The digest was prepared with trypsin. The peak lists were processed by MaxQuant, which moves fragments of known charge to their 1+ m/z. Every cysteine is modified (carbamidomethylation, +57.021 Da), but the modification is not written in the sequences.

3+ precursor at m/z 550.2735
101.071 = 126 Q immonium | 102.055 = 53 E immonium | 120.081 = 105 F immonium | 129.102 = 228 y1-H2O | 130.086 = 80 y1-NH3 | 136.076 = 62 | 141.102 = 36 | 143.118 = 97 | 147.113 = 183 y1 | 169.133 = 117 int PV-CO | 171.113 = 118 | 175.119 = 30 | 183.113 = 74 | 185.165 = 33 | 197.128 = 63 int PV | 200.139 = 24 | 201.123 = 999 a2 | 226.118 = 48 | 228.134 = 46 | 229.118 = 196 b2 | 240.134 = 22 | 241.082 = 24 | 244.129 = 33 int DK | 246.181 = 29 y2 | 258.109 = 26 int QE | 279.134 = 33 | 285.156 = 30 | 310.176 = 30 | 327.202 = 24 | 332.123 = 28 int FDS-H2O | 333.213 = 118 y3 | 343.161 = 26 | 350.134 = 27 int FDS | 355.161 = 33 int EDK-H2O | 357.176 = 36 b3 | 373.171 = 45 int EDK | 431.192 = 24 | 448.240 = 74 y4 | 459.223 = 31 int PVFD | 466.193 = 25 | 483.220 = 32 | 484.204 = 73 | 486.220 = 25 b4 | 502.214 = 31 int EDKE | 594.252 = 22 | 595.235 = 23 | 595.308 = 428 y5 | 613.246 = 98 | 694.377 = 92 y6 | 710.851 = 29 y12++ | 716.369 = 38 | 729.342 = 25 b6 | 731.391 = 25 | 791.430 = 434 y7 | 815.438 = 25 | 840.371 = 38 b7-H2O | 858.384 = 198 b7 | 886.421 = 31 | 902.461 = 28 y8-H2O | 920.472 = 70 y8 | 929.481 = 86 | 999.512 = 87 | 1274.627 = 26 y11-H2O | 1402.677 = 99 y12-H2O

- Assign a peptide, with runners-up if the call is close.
  DLQEDKEPVFDSVK, 99%

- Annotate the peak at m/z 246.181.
  mz=246.181; ion=y2; description=the last 2 residues (VK), charge 1+

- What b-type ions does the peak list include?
  b2, b3, b4, b6 and b7.